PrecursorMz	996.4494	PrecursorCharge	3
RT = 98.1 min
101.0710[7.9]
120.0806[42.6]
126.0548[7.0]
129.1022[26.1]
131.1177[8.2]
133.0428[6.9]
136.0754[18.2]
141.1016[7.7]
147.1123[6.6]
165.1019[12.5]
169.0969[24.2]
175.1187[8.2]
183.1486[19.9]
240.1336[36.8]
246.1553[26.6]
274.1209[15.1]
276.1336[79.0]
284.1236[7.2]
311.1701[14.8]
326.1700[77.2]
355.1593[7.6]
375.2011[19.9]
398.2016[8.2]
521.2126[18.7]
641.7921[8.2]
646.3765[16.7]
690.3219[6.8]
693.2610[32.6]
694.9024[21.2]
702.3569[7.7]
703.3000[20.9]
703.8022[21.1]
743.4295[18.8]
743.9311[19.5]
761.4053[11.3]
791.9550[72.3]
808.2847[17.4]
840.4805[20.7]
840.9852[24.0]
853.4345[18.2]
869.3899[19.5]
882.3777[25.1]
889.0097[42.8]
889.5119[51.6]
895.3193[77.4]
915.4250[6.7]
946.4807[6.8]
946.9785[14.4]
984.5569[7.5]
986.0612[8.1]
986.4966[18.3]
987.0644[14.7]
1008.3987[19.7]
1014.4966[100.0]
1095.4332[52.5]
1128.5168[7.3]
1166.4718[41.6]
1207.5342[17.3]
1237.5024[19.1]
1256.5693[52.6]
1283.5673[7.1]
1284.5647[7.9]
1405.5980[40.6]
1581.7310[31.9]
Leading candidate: FQVPTAHSEMQPLDPAAASISDGDC(cam)DAR selected as M+1
Assignment confidence: fairly confident, 90%
Other possibilities: none
Formula: C124H192N36O46S2
Intensity explained: 54%
From protein: Protein FAM219A (FAM219A, Q8IW50)
Taxon: Homo sapiens
Assignments: imm. Q 101.07, imm. F 120.08, imm. C(cam) 133.04, internal-PA-CO 141.10, internal-PA 169.10, y(1) 175.12, internal-PAA 240.13, y(2) 246.16, b(2) 276.13, internal-DPA 284.12, internal-PAAA 311.17, internal-PLD 326.17, internal-DPAA 355.16, b(3) 375.20, internal-PAAAS 398.20, y(4) 521.21, y(6) 693.26, y(14)^2+ 703.30, y(14)^2+ isotope 703.80, y(7) 808.28, y(8) 895.32, y(9) 1008.40, y(10) 1095.43, b(10) 1128.52, y(11) 1166.47, y(12) 1237.50, b(11) 1256.57, y(14) 1405.60, b(14) 1581.73

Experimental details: The origin of the sample is Homo sapiens. Sample details: method: strong cation exchange fractionation; extract: strong cation exchange peptide fraction; fraction: SCX fraction 5. The digestion used trypsin. Ion dissociation was performed by HCD.